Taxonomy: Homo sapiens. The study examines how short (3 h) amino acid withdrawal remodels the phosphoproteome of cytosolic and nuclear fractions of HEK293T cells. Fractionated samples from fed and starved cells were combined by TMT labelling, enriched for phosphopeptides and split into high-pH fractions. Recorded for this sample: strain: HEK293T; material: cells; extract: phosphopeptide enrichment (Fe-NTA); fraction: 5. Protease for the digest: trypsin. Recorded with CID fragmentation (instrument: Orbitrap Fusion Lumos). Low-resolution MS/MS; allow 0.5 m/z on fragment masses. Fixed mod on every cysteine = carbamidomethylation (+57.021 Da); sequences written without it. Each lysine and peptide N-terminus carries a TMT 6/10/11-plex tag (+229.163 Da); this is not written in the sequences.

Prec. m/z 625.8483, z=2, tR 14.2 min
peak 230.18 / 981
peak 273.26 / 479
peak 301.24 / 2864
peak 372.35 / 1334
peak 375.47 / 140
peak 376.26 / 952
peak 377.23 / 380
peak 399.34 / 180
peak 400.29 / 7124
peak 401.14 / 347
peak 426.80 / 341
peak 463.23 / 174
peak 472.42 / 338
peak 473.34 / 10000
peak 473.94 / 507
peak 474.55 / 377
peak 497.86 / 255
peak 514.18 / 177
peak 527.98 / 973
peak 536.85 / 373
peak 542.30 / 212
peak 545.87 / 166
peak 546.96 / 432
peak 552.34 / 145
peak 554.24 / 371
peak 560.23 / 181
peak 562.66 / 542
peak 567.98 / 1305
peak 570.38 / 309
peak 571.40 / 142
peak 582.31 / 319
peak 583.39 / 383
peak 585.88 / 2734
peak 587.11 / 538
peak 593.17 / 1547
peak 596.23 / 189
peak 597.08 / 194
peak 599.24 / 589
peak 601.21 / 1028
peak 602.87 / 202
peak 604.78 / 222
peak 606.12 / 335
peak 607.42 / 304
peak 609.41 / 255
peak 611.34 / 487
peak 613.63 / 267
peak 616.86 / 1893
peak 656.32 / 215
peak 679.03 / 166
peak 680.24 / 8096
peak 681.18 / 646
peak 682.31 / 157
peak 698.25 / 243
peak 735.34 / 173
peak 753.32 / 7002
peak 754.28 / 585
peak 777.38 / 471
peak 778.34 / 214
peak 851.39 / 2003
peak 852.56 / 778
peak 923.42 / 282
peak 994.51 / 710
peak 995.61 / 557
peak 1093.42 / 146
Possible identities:
1. AVPGGS[Phospho]PK 0.99
Mods: phosphorylation on S6
Theoretical neutral mass: 1249.6837 Da
Mass error: -1.3 ppm
Explained intensity: 68%
Cleavages seen: 6 of 7
Observed mass: 1249.682 Da
Order taken from the database: P3-G4
Peak assignments: 376.26 y1 | 473.34 y2 | 851.39 y6 | 301.24 b1 | 400.29 b2 | 554.24 b4 | 611.34 b5 | 778.34 b6 | 542.30 y3-H3PO4 | 599.24 y4-H3PO4 | 656.32 y5-H3PO4 | 753.32 y6-H3PO4 | 777.38 b7-H3PO4 | 273.26 a1 | 372.35 a2 | 583.39 a5 | 680.24 b6-H3PO4 or y4-NH3 | 616.86 parent-H2O^2+ | 401.14 b2 M+1